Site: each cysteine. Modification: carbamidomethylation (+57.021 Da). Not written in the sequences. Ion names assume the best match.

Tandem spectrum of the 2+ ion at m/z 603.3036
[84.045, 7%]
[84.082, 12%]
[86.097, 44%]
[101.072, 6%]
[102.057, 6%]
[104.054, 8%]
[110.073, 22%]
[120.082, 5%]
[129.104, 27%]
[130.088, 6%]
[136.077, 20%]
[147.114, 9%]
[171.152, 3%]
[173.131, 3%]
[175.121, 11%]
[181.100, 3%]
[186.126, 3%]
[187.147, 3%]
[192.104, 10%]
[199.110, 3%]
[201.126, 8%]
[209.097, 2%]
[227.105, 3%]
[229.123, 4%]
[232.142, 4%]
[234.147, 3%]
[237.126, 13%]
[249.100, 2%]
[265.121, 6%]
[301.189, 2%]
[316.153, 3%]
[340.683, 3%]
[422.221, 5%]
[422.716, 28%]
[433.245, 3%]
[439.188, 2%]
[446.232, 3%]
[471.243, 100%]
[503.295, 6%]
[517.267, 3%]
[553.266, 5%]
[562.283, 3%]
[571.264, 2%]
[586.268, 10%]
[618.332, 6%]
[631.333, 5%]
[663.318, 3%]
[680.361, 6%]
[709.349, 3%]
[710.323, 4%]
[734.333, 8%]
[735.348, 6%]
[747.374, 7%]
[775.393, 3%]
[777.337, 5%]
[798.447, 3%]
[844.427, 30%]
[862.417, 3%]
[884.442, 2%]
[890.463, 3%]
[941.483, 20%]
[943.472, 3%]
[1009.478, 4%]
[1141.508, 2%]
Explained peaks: {"84.045": "imm. E-H2O", "86.097": "imm. L/I", "101.072": "imm. Q", "102.057": "imm. E", "136.077": "imm. Y", "175.121": "y1", "181.100": "int. TP-H2O", "199.110": "int. TP", "201.126": "int. DL-CO", "209.097": "int. PE-H2O", "227.105": "int. PE", "229.123": "int. DL", "237.126": "a2", "265.121": "b2", "422.716": "y7++", "439.188": "int. PPED", "471.243": "y8++", "503.295": "y4", "618.332": "y5", "747.374": "y6", "844.427": "y7", "941.483": "y8"}
Top candidate: YTPPEDLQSR
How sure: 99%
Modifications: none; Chemical formula: C52H80N14O19; Cleavages seen: 6 of 9; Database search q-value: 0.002; Protein: Large ribosomal subunit protein mL50 (MRPL50, Q8N5N7); Species: Homo sapiens; Neutral mass: 1204.593 Da; Cleavage: one end was not made by the enzyme; Order not fixed by the main ion series: Y1-T2, L7-S9

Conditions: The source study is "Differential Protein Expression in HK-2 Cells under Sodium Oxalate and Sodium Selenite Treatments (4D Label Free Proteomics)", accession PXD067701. The material is from Homo sapiens. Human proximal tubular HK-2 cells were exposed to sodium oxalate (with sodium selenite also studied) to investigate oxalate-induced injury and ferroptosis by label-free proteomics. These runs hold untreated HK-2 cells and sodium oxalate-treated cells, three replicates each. Sample details: strain: HK-2; material: cells. Enzyme used for proteolysis: trypsin. The spectra come from Q Exactive, and fragmentation was by HCD.